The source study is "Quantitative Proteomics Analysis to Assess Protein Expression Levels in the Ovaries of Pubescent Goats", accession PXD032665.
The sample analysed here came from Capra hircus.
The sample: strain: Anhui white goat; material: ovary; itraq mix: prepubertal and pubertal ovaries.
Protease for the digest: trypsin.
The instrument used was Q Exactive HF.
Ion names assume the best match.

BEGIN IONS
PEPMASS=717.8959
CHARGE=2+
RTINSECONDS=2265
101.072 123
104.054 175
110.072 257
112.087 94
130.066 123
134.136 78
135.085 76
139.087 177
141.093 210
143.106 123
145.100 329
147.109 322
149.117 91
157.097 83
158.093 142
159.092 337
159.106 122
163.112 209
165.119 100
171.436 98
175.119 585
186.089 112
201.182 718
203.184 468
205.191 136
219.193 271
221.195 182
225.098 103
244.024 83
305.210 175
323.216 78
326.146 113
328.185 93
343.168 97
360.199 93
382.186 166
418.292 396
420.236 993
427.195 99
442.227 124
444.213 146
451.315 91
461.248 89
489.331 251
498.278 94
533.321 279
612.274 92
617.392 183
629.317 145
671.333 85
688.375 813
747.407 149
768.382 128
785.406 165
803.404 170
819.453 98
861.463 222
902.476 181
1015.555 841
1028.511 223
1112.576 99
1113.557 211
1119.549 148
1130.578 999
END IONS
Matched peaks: {"175.119": "y1 +R", "360.199": "y3 +GQ", "461.248": "y4 +T", "688.375": "y6 +NI", "803.404": "y7 +D", "902.476": "y8 +V", "1015.555": "y9 +L", "420.236": "b1 +(itraq8)-N(deam)", "533.321": "b2 +L", "747.407": "b4 +VD", "861.463": "b5 +N", "158.093": "y1-NH3", "343.168": "y3-NH3", "444.213": "y4-NH3", "328.185": "internal LVD", "442.227": "internal LVDN", "101.072": "imm Q", "112.087": "imm R-NH3"}
Best hit: (itraq8)-N(deam)LVDNITGQR (prob. 0.99)
Modifications: an iTRAQ 8-plex tag on the N-terminus and deamidation on N1
Bonds covered: 8 of 9
Neutral mass: 1433.777 Da